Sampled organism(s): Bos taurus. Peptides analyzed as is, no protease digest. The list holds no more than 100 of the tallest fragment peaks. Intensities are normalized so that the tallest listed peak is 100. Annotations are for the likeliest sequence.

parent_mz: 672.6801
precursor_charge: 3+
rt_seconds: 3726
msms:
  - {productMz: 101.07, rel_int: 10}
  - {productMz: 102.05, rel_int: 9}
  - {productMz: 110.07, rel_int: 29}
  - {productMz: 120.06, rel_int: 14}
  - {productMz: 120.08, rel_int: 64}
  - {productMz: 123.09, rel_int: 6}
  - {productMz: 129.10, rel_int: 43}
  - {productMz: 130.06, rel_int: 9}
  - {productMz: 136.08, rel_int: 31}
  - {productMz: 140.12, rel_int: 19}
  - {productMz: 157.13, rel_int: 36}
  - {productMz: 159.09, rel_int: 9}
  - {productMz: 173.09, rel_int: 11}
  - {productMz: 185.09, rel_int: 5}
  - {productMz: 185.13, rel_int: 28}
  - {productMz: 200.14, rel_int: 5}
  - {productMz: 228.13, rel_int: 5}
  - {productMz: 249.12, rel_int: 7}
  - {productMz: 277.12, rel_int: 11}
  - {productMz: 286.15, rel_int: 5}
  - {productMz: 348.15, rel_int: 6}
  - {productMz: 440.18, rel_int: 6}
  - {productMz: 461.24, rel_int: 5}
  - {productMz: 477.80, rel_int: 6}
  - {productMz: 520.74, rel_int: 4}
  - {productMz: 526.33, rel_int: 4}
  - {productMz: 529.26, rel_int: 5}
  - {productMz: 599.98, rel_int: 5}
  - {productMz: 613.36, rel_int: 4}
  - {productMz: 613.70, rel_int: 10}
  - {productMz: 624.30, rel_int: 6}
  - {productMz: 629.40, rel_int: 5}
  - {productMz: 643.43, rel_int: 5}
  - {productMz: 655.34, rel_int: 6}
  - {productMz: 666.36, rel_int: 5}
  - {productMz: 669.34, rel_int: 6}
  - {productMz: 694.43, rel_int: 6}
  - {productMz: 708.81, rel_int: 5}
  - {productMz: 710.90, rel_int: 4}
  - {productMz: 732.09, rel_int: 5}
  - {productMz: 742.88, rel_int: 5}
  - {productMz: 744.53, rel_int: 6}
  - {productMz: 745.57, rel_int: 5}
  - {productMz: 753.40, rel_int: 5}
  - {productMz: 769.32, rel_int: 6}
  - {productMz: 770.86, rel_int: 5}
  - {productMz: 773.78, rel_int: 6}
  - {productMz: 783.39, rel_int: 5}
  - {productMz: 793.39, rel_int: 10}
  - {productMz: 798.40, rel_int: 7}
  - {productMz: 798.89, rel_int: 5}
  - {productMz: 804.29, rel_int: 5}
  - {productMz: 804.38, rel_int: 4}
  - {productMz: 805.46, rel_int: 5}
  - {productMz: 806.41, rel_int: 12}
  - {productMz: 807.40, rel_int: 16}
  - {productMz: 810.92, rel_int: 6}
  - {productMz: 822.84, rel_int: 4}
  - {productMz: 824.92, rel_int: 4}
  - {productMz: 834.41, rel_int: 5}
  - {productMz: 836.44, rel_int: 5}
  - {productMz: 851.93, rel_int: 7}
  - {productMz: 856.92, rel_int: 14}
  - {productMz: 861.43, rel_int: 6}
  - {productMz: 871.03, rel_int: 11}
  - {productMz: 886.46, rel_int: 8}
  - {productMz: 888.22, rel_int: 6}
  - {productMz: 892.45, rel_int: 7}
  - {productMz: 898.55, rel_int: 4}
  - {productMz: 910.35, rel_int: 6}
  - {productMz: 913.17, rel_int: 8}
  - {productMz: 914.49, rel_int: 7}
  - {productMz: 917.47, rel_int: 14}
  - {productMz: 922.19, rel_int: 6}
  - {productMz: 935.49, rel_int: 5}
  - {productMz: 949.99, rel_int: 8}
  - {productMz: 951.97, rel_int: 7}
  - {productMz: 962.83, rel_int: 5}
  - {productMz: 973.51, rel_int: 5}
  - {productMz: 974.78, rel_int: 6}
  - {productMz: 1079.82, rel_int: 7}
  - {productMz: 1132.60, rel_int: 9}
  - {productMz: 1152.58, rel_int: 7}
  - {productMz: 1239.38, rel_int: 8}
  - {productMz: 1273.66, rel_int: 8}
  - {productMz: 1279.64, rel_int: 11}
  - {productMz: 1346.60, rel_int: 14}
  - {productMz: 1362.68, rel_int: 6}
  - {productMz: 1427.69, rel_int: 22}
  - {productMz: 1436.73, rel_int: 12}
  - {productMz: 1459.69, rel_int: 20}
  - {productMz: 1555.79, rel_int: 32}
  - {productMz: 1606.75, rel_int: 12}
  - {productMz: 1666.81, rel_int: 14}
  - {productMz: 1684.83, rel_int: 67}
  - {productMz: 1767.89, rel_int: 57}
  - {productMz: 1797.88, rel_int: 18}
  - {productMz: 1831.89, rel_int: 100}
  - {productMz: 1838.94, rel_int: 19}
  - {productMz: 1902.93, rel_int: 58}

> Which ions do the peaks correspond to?
ion	m/z
immonium Q	101.07
y1-18	102.05
y1	120.06
immonium F	120.08
immonium Y	136.08
a2	157.13
immonium W	159.09
b2	185.13
int(FE-28)	249.12
int(FE)	277.12
int(WV)	286.15
int(AFE)	348.15
int(FEY)	440.18
b4	461.24
b5	624.30
b13^2	806.41
y13-17^2	834.41
y15^2	951.97
y9	1132.60
y10	1279.64
y12	1555.79
y13-18	1666.81
y13	1684.83
y14-64	1767.89
b14	1797.88
y14	1831.89
y15-64	1838.94
y15	1902.93

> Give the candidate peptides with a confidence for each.
LAFEYLM[+15.9949]SKDRLQWVT 99%

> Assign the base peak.
Ion y14 is the peak at m/z 1831.89: the last 14 residues (FEYLMSKDRLQWVT), charge 1+.

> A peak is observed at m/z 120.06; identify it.
What appears at m/z 120.06 is y1, namely the last residue (T), charge 1+.

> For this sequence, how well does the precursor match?
That is an error of -0.1 ppm, since the calculated m/z is 672.6802.